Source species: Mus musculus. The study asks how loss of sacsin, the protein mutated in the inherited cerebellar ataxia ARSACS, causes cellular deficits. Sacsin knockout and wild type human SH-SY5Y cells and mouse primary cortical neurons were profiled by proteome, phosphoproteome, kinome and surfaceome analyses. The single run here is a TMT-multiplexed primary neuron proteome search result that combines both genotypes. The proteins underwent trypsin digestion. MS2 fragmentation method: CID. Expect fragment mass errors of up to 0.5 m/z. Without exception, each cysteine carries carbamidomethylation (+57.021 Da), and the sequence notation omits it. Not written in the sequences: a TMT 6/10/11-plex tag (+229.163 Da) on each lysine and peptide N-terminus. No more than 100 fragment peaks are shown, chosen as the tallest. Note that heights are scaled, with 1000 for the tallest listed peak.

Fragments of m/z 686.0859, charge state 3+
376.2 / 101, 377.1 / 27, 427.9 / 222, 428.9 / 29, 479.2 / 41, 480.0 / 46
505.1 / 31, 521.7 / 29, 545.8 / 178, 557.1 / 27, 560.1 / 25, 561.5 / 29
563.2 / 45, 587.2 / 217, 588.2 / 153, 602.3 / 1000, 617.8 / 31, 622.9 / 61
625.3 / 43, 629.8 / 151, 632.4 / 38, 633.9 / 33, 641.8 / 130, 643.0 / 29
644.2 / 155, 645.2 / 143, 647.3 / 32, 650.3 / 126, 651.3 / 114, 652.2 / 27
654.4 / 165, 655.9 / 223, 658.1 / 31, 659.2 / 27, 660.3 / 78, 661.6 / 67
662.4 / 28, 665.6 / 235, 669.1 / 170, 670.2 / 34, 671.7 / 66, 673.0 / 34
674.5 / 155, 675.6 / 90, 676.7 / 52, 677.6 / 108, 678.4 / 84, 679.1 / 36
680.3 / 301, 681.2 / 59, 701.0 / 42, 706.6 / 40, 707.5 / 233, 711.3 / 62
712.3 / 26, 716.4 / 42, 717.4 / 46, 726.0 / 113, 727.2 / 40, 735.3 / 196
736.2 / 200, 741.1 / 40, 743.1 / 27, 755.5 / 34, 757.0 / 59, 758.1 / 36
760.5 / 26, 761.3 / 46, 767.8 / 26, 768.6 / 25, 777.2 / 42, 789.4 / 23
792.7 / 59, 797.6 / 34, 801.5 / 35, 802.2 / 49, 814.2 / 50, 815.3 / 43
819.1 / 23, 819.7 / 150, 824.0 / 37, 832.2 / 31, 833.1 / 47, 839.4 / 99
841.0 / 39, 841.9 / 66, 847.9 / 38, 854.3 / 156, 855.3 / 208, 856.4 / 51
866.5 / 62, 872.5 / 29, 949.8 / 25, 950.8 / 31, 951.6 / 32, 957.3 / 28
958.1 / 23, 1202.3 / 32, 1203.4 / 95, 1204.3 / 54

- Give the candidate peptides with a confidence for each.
  1) KIEEMLPLGPNK (95%)

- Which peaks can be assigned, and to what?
  376.2 = y1 | 377.1 = y1 iso1 | 427.9 = y6++ | 587.2 = y3 or b1 | 602.3 = b6++ | 644.2 = y4 | 650.3 = b7++ | 680.3 = precursor-H2O+++ | 735.3 = y11++ or b9++ | 854.3 = y6

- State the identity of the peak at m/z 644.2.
  The peak at m/z 644.2 belongs to y4, i.e. the last 4 residues (GPNK), charge 1+.

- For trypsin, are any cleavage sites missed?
  Count: 1. Location: after K1.

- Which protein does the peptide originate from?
  Constitutive coactivator of peroxisome proliferator-activated receptor gamma (Fam120b, Q6RI63), residues 283 to 294.